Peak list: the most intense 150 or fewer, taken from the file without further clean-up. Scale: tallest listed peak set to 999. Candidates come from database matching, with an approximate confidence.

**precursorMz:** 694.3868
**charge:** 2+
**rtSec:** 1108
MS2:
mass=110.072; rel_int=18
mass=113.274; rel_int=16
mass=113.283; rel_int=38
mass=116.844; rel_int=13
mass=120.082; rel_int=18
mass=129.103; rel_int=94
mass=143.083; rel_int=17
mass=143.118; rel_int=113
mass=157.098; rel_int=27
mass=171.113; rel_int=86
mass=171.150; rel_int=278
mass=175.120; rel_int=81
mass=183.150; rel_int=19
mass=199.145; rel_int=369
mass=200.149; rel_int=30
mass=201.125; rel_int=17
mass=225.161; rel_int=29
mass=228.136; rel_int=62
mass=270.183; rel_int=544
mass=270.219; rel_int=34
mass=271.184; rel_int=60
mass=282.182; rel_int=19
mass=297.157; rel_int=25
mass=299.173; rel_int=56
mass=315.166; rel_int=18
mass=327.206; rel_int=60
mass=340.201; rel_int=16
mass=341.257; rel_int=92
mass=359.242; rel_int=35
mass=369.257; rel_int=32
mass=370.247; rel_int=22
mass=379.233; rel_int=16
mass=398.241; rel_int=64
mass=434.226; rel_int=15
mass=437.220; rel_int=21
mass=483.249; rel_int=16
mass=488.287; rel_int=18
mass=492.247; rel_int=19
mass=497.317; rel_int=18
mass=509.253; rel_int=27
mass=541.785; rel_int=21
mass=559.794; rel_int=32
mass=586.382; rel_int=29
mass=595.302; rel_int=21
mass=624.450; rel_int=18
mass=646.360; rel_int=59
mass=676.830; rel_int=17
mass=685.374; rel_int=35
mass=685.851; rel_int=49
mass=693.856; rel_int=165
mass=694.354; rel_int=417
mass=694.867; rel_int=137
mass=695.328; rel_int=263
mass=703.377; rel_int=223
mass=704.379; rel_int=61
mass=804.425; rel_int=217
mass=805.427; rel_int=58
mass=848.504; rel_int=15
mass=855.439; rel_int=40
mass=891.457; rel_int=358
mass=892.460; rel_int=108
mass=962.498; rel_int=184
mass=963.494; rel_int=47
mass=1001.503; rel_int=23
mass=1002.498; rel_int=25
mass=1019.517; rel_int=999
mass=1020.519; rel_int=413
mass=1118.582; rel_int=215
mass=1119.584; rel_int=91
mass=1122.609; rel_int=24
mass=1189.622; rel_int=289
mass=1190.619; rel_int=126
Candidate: VVAVGASTGGTEALR - secure, 99%
Mods: none | Elemental formula: C58H102N18O21 | Calculated mass: 1386.7467 Da | Error: +8.9 ppm | Intensity explained: 77% | Bonds covered: 11 of 14 | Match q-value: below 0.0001 | Protein: Protein-glutamate methylesterase/protein-glutamine glutaminase (cheB, A0A4P6I1W9) | Position in protein: 172-186
Explained peaks: internal-VG-CO 129.103, internal-VA-CO 143.118, internal-VG 157.098, internal-VA 171.113, a2 171.150, y1 175.120, b2 199.145, b2 isotope 200.149, internal-AVG 228.136, b3 270.183, b3 isotope 271.184, internal-AVGA 299.173, internal-VGAS 315.166, internal-VAVG 327.206, a4 341.257, y3 359.242, b4 369.257, y4 488.287, b6 497.317, y12²⁺ 559.794, y6 646.360, precursor-H2O²⁺ 685.374, y7 703.377, y7 isotope 704.379, y8 804.425, y8 isotope 805.427, y9 891.457, y9 isotope 892.460, y10 962.498, y10 isotope 963.494, y11-H2O 1001.503, y11-NH3 1002.498, y11 1019.517, y11 isotope 1020.519, y12 1118.582, y12 isotope 1119.584, y13 1189.622, y13 isotope 1190.619

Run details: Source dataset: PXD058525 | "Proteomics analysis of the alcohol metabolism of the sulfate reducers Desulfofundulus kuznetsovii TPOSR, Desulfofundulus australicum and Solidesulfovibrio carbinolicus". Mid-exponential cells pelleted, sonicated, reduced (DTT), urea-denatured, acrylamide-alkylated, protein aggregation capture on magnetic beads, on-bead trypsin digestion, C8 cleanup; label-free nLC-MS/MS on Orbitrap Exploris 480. Sample conditions: material: cells; genotype: wild type; treatment: electron donor: methanol; dose: 20 mM; medium: sulfate basal medium with cobalt and vitamin B12; time: mid-exponential phase. The protease here was trypsin. The peptide ions were fragmented by HCD; the mass spectrometer was Orbitrap Exploris 480.